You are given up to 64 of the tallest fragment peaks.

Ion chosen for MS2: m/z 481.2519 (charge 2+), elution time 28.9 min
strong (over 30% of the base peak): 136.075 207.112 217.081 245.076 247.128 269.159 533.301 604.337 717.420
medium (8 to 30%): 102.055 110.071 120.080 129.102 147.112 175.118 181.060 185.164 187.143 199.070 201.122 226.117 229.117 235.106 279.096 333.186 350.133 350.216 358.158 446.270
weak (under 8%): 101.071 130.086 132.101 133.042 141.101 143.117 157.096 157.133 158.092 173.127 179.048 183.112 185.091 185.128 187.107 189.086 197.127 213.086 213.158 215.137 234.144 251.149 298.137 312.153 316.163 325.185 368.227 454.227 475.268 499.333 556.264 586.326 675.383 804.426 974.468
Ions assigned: y1 at 175.118, y3 at 333.186, y4 at 446.270, y5 at 533.301, y6 at 604.337, y7 at 717.420, b2 at 245.076, b3 at 358.158, y1-NH3 at 158.092, y3-NH3 at 316.163, y6-H2O at 586.326, a2 at 217.081, immonium E at 102.055
Shortlist:
* DEIASLSAR (secure, 99%)
Molecular formula: C39H68N12O16
Cleavages seen: 6 of 8
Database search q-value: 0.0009
Source protein: Major antigen-like (LOC116302485, A0A6P8ILG1)
Precursor neutral mass: 960.489 Da

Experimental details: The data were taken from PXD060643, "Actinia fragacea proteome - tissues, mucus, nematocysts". The biological material was derived from Actinia fragacea. Proteome survey of the sea anemone Actinia fragacea, comparing the venomous nematocyst extract with four tissues (acrorhagi, tentacles, mesenteric filaments, column) and mucus secretion. Nematocysts were isolated from pooled tentacles of specimen batches, and tissues and mucus were dissected from three specimens, to catalogue toxins, antimicrobial peptides and other bioactive proteins. Experimental condition: extract: SDT buffer protein extract, trypsin digest. Proteolysis: trypsin. Note that the instrument was Q Exactive HF.